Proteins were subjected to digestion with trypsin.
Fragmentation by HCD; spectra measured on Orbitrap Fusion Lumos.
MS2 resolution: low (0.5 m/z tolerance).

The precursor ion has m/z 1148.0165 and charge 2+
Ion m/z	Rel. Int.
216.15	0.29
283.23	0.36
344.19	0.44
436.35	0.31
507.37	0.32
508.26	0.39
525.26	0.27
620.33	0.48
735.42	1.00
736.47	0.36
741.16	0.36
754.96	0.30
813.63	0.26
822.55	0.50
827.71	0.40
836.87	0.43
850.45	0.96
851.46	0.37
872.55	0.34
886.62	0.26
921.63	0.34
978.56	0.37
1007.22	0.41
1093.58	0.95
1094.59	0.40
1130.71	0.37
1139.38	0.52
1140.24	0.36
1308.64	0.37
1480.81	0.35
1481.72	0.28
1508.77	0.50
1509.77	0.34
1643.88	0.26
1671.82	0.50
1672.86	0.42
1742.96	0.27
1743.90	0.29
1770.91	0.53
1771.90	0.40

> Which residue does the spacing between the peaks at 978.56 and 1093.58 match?
Difference 115.02, in line with aspartate (D) (residue mass 115.03).

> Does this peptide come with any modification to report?
No, nothing to report.

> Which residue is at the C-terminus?
Tyrosine [Y].

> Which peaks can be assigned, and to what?
283.23 y2+ +TY | 525.26 y5+ +AGN | 620.33 b5+ | 735.42 b6+ +D | 850.45 b7+ +D | 978.56 b8+ +K | 1093.58 b9+ +D | 1308.64 b11+ +SQ | 1508.77 b13+ +SL | 754.96 b13++ | 1671.82 b14+ +Y | 1770.91 b15+ +V | 921.63 b16++ +A | 1007.22 b18++ +GN | 508.26 y5-NH3+ | 1643.88 a14+ | 1742.96 a15+ | 1139.38 precursor-H2O++ | 736.47 b6+ iso1 | 851.46 b7+ iso1 | 1094.59 b9+ iso1 | 1509.77 b13+ iso1 | 1672.86 b14+ iso1 | 1771.90 b15+ iso1

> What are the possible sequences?
YNRADDDKDSQSLYVAGNTY [0.99]

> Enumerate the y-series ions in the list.
y2 and y5.

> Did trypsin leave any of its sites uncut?
2, on the C-terminal side of R3 and K8.